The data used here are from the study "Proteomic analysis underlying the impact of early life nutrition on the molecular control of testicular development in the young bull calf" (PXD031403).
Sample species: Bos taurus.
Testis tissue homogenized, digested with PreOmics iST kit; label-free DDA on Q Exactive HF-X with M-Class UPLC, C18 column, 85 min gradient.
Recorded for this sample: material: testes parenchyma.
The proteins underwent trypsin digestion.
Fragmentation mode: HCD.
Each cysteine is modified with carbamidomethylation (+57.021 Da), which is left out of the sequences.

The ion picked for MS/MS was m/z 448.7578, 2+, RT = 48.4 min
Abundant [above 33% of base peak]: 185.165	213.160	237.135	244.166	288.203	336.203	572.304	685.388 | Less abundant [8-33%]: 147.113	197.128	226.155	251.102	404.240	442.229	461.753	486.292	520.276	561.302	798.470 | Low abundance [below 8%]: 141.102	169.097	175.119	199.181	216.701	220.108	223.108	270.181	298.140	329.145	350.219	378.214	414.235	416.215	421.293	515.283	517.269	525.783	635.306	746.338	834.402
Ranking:
- PAEIPELK - very low
Precursor neutral mass: 895.501 Da
Interpreted peaks: 141.102 [a2+] | 147.113 [y1+] | 169.097 [b2+] | 298.140 [b3+] | 486.292 [y4+]